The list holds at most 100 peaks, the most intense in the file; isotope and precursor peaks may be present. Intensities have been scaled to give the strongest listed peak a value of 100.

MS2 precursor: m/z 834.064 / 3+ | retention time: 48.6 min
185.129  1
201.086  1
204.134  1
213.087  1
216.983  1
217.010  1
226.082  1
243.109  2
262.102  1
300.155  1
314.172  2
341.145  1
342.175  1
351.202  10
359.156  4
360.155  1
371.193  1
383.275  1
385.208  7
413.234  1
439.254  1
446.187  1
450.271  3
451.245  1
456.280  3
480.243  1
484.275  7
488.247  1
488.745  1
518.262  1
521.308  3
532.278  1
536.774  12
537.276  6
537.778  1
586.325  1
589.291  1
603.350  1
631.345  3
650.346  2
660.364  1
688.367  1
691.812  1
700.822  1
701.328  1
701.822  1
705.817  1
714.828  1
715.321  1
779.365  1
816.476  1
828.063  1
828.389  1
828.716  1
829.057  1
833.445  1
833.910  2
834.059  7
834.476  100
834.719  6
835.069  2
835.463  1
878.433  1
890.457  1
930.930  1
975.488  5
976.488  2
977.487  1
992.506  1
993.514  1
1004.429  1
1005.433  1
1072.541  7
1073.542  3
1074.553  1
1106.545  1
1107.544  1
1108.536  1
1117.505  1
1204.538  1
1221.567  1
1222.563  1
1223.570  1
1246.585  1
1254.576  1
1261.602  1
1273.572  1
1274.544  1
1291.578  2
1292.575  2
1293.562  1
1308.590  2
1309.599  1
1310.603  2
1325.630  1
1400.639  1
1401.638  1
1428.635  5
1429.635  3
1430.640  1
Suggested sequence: LMENMRNDISSHPPVEGSYAPR
Est. probability: 90%
Other contenders: none in contention
Modified residues: none | Elemental formula: C105H166N32O35S2 | Monoisotopic mass: 2499.1635 Da | Bonds covered: 8 of 21 | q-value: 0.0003 | Organism: Mus musculus | Neutral mass: 2499.170 Da | Order not fixed by the main ion series: L1-D8, E16-R22
Marked peaks: {"779.365": "y7", "878.433": "y8", "975.488": "y9", "488.247": "y9++", "1072.541": "y10", "536.774": "y10++", "1004.429": "b8", "1117.505": "b9", "1204.538": "b10", "1291.578": "b11", "1428.635": "b12", "714.828": "b12++", "1273.572": "b11-H2O", "1274.544": "b11-NH3", "705.817": "b12-H2O++", "1400.639": "a12", "828.063": "precursor-H2O+++", "834.059": "precursor+++", "480.243": "PPVEG internal", "488.745": "y9++ M+1", "537.276": "y10++ M+1", "537.778": "y10++ M+2", "976.488": "y9 M+1", "977.487": "y9 M+2", "1005.433": "b8 M+1", "1073.542": "y10 M+1", "1074.553": "y10 M+2", "1292.575": "b11 M+1", "1401.638": "a12 M+1", "1429.635": "b12 M+1", "1430.640": "b12 M+2"}

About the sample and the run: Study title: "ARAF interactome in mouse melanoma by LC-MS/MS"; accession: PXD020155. The sample analysed here came from Mus musculus. Recorded for this sample: strain: NRAS-mutated mouse melanoma cells; material: cultured melanoma cells; medium: HAM F-12 with 10% fetal bovine serum; extract: anti-ARAF immunoprecipitation, on-bead tryptic digest. Protein digestion was performed with trypsin. The fragmentation method was HCD, and the measurements were made on Q Exactive HF-X.